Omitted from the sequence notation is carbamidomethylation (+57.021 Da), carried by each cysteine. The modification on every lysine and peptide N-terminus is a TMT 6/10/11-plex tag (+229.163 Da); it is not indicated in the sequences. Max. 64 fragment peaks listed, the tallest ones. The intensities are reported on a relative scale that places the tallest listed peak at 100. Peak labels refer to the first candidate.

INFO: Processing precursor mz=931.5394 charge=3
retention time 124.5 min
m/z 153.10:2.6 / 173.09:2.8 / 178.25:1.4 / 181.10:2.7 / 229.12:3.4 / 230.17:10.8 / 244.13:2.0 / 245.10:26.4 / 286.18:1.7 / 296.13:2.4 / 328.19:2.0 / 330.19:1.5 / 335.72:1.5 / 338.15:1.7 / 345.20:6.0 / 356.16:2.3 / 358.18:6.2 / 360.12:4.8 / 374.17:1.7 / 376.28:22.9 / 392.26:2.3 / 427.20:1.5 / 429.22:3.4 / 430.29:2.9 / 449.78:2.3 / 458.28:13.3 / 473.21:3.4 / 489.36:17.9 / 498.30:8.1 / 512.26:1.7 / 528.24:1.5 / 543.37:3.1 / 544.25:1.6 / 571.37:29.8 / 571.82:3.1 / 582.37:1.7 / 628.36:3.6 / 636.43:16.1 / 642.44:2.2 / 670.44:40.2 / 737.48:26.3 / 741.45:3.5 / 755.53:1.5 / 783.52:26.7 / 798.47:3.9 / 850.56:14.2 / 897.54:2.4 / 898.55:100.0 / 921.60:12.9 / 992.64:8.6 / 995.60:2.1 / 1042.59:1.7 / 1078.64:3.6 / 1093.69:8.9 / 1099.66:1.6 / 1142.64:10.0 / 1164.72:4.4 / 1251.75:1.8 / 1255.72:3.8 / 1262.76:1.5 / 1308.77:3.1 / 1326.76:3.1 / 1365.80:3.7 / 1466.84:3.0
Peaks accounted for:
y1 +K 376.28
y2 +L 489.36
y3 +F 636.43
y4 +T 737.48
y5 +I 850.56
y6 +A 921.60
y7 +A 992.64
y8 +T 1093.69
y9 +A 1164.72
y10 +S 1251.75
y11 +G 1308.77
y12 +G 1365.80
y13 +T 1466.84
b1 +D 345.20
b2 +L 458.28
b3 +I 571.37
b4 +V 670.44
b5 +I 783.52
b6 +D 898.55
b7 +P 995.60
b8 +M(+15.99) 1142.64
b9 +L 1255.72
b10 +A 1326.76
b8-CH4SO 1078.64
b10-CH4SO 1262.76
a2 430.29
a3 543.37
a4 642.44
a5 755.53
internal AT 173.09
internal ID 229.12
internal ATA 244.13
internal PM(+15.99) 245.10
internal LAT 286.18
internal VID 328.19
internal PM(+15.99)L 358.18
internal DPM(+15.99) 360.12
internal PM(+15.99)LA 429.22
internal IDPM(+15.99) 473.21
tag ion 230.17
Peptide matches:
1. DLIVIDPM(+15.99)LATGGSATAAITFLK	99%
PTMs: oxidation on M8 | Chemical formula: C121[13C]8H216N26[15N]2O37S | Cleavages seen: 22 of 22 | Neutral mass: 2791.596 Da | Order not fixed by the main ion series: none

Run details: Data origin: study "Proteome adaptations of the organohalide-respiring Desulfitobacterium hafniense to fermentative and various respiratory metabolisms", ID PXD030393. Derived from Desulfitobacterium hafniense DCB-2. Desulfitobacterium hafniense strain DCB-2 was grown in six conditions (pyruvate fermentation and five respiratory combinations of electron donors: pyruvate, lactate, H2; and acceptors: fumarate, the organohalide 3-chloro-4-hydroxyphenylacetate) to identify proteins linked to each energy metabolism. Triplicate cultures (18 samples) were split over two TMT10plex sets with a pooled bridge channel, each set fractionated into 12 OFF-Gel fractions. Sample details: strain: DCB-2; material: cells; extract: OFF-Gel peptide fraction; fraction: 01. Protease for the digest: trypsin. Tandem mass spectra were obtained on Orbitrap Fusion Lumos by means of HCD fragmentation.